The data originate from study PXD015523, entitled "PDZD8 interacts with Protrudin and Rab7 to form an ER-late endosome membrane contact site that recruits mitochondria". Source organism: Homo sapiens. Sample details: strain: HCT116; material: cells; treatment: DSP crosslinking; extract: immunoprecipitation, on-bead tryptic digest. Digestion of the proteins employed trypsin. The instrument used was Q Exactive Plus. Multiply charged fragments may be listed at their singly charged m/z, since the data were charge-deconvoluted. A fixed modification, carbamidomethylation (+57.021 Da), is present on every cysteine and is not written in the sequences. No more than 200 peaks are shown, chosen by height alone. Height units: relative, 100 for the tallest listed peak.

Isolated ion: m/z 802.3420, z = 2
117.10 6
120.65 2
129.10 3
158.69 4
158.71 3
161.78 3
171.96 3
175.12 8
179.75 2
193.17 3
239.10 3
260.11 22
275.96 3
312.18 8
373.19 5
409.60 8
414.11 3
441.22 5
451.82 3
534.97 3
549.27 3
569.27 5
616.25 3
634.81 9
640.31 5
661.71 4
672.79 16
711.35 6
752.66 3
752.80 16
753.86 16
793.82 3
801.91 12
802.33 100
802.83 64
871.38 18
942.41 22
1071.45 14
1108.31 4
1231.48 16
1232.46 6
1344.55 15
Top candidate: VCLCEACAAQEHR
Conf.: almost certain
Alternative assignments: none in contention
Monoisotopic mass: 1602.6701 Da
Error: -0.4 ppm
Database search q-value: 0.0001
From protein: E3 ubiquitin-protein ligase TRIM47 (TRIM47, Q96LD4)
Residues: 198-210
Species: Homo sapiens
Order taken from the database: none
Fragment annotation: 175.12 -> y(1) +R, 312.18 -> y(2) +H, 441.22 -> y(3) +E, 569.27 -> y(4) +Q, 640.31 -> y(5) +A, 711.35 -> y(6) +A, 871.38 -> y(7) +C, 942.41 -> y(8) +A, 1071.45 -> y(9) +E, 1231.48 -> y(10) +C, 616.25 -> y(10)²⁺, 1344.55 -> y(11) +L, 672.79 -> y(11)²⁺, 752.80 -> y(12)²⁺ +C, 260.11 -> b(2) +VC, 373.19 -> b(3) +L, 793.82 -> parent-NH3²⁺